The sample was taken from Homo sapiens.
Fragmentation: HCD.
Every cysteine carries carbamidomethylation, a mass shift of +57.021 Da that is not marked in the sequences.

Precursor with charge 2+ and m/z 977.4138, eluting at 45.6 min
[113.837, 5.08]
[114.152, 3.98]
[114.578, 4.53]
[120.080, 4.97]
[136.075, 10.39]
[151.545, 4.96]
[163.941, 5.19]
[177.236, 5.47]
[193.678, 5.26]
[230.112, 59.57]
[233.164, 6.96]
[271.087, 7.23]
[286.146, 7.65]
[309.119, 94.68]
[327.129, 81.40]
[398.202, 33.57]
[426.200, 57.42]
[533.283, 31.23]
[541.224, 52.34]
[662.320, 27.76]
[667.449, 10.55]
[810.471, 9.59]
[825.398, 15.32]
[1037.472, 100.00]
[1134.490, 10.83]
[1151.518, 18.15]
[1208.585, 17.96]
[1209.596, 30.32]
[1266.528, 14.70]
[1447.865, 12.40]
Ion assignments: 230.112 (y2 +PN), 533.283 (y4 +RF), 662.320 (y5 +E), 825.398 (y6 +Y), 1037.472 (y8 +PD), 1151.518 (y9 +N), 1266.528 (y10 +D), 327.129 (b3 +[-17.0265]-QSQ), 426.200 (b4 +V), 541.224 (b5 +D), 1134.490 (y9-NH3), 309.119 (b3-H2O), 398.202 (a4), 120.080 (imm. F), 136.075 (imm. Y)
Peptide candidates:
1) [-17.0265]-QSQVDFDNPDYERFPN - confident
PTMs: cyclisation to pyroglutamate on the N-terminus
Calculated monoisotopic mass: 1952.8177 Da
Precursor error: -2.4 ppm
Matched intensity: 82%
From protein: Hypoxia-inducible factor 1-alpha inhibitor (HIF1AN, Q9NWT6)
Protein positions: 239-254
Precursor neutral mass: 1952.813 Da
Order not shown by the fragments: Q1-Q3, P9-D10, R13-F14, P15-N16